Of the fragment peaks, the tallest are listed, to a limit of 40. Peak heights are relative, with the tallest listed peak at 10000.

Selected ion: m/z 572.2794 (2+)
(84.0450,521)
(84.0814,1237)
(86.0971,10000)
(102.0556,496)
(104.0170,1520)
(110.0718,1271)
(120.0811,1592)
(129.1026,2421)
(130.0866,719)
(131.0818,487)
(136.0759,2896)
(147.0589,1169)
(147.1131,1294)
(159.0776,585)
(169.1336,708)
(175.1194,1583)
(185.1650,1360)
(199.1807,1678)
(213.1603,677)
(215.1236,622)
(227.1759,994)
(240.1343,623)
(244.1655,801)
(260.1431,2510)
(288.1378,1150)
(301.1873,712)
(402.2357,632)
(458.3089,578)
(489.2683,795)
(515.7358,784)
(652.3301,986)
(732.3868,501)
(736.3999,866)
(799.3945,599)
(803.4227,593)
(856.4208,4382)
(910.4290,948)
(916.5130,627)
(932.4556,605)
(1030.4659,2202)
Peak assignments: 147.11 y1 +K | 244.17 y2 +P | 301.19 y3 +G | 402.24 y4 +T | 489.27 y5 +S | 652.33 y6 +Y | 799.39 y7 +F | 856.42 y8 +G | 1030.47 y9 +C[Propionamide] | 515.74 y9(2+) | 288.14 b2 +IC[Propionamide] | 129.10 y1-18 | 130.09 y1-17 | 260.14 a2 | 131.08 int. TG-28 | 159.08 int. TG | 84.08 imm. K-17 | 86.10 imm. L/I | 120.08 imm. F | 136.08 imm. Y
Best candidate: IC[Propionamide]GFYSTGPK
Reliability: good, 90%
Elemental formula: C52H78N12O15S
Calculated monoisotopic mass: 1142.5430 Da
Share of listed intensity explained: 67%
Backbone bonds with an ion: 9 of 9
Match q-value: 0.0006
Neutral mass: 1142.544 Da
Residues the ladder does not order: none

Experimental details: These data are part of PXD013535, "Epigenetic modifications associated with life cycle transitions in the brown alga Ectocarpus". Sample from Ectocarpus siliculosus. Experimental condition: strain: Ec32; material: histones from isolated nuclei; extract: acid-extracted histones, SDS-PAGE gel band, protease digest. The proteins were cleaved with trypsin. Acquisition details: instrument Q Exactive HF-X, fragmentation HCD.